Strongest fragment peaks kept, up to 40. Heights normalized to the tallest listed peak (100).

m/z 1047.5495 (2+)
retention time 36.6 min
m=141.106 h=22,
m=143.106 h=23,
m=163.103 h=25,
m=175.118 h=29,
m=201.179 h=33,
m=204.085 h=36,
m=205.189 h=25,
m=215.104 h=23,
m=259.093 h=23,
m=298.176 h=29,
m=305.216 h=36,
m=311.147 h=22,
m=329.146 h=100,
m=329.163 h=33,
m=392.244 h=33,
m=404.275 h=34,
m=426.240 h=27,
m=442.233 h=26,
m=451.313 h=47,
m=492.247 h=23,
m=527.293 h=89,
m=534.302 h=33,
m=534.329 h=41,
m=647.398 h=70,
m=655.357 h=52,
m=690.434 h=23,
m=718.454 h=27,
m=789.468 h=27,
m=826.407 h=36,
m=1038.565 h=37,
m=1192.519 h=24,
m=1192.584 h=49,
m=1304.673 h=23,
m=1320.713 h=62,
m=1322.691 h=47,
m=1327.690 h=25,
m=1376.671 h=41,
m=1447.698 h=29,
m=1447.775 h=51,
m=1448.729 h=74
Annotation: 175.12 y1, 527.29 y5, 655.36 y6, 1192.58 y11, 1376.67 y13, 1447.70 y14, 392.24 b1, 534.33 b3, 647.40 b4, 718.45 b5, 789.47 b6, 690.43 a5, 1038.57 precursor-H2O++, 305.22 cleaved tag
Proposed sequence: [+304.2054]-SAAIAALSSSFEQPPSAR 99%
PTMs: an iTRAQ 8-plex tag on the N-terminus
Formula: C84[13C]7H148N25[15N]O30
Calculated mass: 2093.1060 Da
Intensity explained: 39%
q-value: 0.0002
Protein match: HP domain-containing protein (Ahy_A04g020442, A0A445DHP5)
Residues: 827-844
Organism: Arachis hypogaea
Observed mass: 2093.084 Da
Residues the ladder does not order: S8-E12, P14-A17

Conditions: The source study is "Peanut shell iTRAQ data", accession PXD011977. Origin (species): Arachis hypogaea. Experimental condition: run type: fraction series; material: shell; extract: high-pH reversed-phase peptide fraction; itraq channels: mixed treatment conditions. Peptides were generated by digestion with trypsin. Source instrument: TripleTOF 5600.